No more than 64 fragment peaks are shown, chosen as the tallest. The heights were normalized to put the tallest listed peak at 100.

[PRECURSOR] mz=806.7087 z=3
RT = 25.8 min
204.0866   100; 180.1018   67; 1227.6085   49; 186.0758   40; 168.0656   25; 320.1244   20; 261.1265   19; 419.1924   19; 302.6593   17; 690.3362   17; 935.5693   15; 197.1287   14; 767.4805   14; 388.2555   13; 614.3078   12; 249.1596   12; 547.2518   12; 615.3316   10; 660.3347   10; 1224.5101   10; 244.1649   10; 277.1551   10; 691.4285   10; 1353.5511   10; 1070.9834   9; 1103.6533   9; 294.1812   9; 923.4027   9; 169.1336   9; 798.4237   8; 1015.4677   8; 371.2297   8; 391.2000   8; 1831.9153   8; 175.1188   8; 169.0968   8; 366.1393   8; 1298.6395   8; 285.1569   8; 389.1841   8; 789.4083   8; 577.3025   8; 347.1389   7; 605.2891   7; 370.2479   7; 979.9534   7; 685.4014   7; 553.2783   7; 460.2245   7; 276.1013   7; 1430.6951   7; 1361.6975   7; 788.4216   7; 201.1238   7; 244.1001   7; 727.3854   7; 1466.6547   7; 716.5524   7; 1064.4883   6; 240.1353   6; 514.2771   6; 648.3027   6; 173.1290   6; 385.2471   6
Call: LM[Oxidation]QALANGHLEC[Carbamidomethyl]TGTDHC[Carbamidomethyl]VFK (confidence 0.99)
Theoretical neutral mass: 2417.0926 Da
Matched intensity: 19%
Protein match: dihydropyrimidinase (EmuJ_000953400, A0A068YBB3)
Residues: 323-343
Protein's organism: Echinococcus multilocularis
Measured neutral mass: 2417.104 Da
Assignments:
204.0866   100 <?>; 180.1018   67 <?>; 1227.6085   49 <?>; 186.0758   40 <?>; 168.0656   25 <?>; 320.1244   20 <?>; 261.1265   19 <b2>; 419.1924   19 <?>; 302.6593   17 <?>; 690.3362   17 <y5>; 935.5693   15 <?>; 197.1287   14 <y3++>; 767.4805   14 <?>; 388.2555   13 <?>; 614.3078   12 <?>; 249.1596   12 <?>; 547.2518   12 <?>; 615.3316   10 <?>; 660.3347   10 <?>; 1224.5101   10 <y10>; 244.1649   10 <?>; 277.1551   10 <y2-NH3>; 691.4285   10 <?>; 1353.5511   10 <y11>; 1070.9834   9 <y19-NH3++>; 1103.6533   9 <?>; 294.1812   9 <y2>; 923.4027   9 <y16++>; 169.1336   9 <?>; 798.4237   8 <?>; 1015.4677   8 <y18++>; 371.2297   8 <?>; 391.2000   8 <?>; 1831.9153   8 <?>; 175.1188   8 <?>; 169.0968   8 <?>; 366.1393   8 <?>; 1298.6395   8 <?>; 285.1569   8 <?>; 389.1841   8 <b3>; 789.4083   8 <?>; 577.3025   8 <?>; 347.1389   7 <?>; 605.2891   7 <?>; 370.2479   7 <?>; 979.9534   7 <y17++>; 685.4014   7 <?>; 553.2783   7 <y4>; 460.2245   7 <b4>; 276.1013   7 <?>; 1430.6951   7 <?>; 1361.6975   7 <?>; 788.4216   7 <?>; 201.1238   7 <?>; 244.1001   7 <?>; 727.3854   7 <?>; 1466.6547   7 <y12>; 716.5524   7 <?>; 1064.4883   6 <y9>; 240.1353   6 <?>; 514.2771   6 <?>; 648.3027   6 <?>; 173.1290   6 <?>; 385.2471   6 <?>

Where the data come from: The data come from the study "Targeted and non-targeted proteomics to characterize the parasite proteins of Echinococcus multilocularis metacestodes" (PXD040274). Organism of origin: Echinococcus multilocularis. Experimental condition: material: metacestode vesicle tissue; method: nanoLC C18, Q Exactive, data-dependent label-free. The peptides come from proteins digested with trypsin. Dissociation method: HCD.